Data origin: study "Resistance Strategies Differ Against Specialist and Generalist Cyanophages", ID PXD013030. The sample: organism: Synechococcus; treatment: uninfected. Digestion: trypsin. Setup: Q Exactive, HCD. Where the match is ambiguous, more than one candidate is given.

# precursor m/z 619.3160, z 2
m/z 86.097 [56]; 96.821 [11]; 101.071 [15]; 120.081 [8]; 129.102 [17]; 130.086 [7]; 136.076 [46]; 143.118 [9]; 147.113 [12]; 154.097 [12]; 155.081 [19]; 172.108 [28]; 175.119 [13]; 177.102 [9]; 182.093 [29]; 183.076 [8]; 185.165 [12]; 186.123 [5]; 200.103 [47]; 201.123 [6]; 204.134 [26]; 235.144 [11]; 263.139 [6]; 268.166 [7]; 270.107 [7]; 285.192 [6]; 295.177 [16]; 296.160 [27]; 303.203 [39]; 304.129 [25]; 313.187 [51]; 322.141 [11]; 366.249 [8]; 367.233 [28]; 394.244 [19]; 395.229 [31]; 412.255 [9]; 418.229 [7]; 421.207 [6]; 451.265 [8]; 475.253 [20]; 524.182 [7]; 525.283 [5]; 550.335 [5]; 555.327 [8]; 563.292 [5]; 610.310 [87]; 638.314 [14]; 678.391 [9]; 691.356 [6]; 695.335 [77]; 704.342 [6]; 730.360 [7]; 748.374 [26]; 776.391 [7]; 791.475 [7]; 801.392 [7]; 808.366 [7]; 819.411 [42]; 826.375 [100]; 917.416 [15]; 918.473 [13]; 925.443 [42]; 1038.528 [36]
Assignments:
- 826.375: y8
- 610.310: precursor-18^2+
- 695.335: y7
- 86.097: imm L/I
- 313.187: b3
- 200.103: b2
- 136.076: imm Y
- 925.443: y9
- 303.203: y3
- 1038.528: y10
- 395.229: b4-17
- 182.093: b2-18
- 172.108: a2
- 296.160: b3-17
- 204.134: y2
- 475.253: y5
- 394.244: b4-18
- 129.102: y1-18
- 295.177: b3-18
- 101.071: a1
- 917.416: b9-18
- 638.314: y6
- 147.113: y1
- 412.255: b4
- 183.076: b2-17
- 418.229: y4
- 808.366: y8-18
- 130.086: y1-17
- 285.192: a3
- 186.123: y2-18
- 525.283: b5-18
Match: QALVMGYGDVGK (prob. 99%)
Modifications: none; Calculated mass: 1236.6173 Da; Precursor error: +0.2 ppm; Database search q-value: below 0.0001; Order taken from the database: Q1-A2